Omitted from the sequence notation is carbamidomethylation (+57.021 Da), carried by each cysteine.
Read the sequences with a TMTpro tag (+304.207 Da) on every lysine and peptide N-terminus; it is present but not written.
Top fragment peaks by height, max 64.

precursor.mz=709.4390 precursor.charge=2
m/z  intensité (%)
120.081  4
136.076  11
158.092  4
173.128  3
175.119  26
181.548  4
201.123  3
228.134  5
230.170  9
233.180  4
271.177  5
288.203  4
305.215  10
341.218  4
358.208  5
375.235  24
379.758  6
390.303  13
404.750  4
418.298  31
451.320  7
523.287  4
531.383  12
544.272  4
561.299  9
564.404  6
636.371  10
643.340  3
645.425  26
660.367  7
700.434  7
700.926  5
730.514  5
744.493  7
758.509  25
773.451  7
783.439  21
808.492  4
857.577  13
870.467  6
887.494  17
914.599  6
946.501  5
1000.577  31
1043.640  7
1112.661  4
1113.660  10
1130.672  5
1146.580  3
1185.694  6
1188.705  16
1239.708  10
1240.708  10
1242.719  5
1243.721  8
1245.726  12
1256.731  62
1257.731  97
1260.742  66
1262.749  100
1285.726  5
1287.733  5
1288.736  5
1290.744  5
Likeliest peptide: LINLVGESLR
Conf.: firm, 99%
Mods: only the fixed ones
Calculated monoisotopic mass: 1416.8625 Da
Error: +0.7 ppm
Matched intensity: 38%
Cleavages seen: 9 of 9
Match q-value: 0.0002
Source protein: Large proline-rich protein BAG6 (Bag6, Q9Z1R2)
Protein positions: 323-332
Species: Mus musculus
Neutral mass: 1416.863 Da
Matched peaks:
* 175.119 = y1
* 288.203 = y2
* 375.235 = y3
* 561.299 = y5
* 660.367 = y6
* 773.451 = y7
* 887.494 = y8
* 1000.577 = y9
* 418.298 = b1
* 531.383 = b2
* 645.425 = b3
* 758.509 = b4
* 857.577 = b5
* 914.599 = b6
* 1043.640 = b7
* 1130.672 = b8
* 158.092 = y1-NH3
* 271.177 = y2-NH3
* 358.208 = y3-NH3
* 544.272 = y5-NH3
* 643.340 = y6-NH3
* 870.467 = y8-NH3
* 1112.661 = b8-H2O
* 390.303 = a1
* 730.514 = a4
* 700.434 = p-H2O++
* 700.926 = p-NH3++
* 341.218 = INL internal
* 305.215 = intact tag

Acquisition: Taxonomy: Mus musculus. Experimental condition: material: cerebellum; tmt mix: wild type and Fmr1 knockout. Proteins were digested with trypsin. Mass spectrometer Orbitrap Eclipse, fragmentation HCD.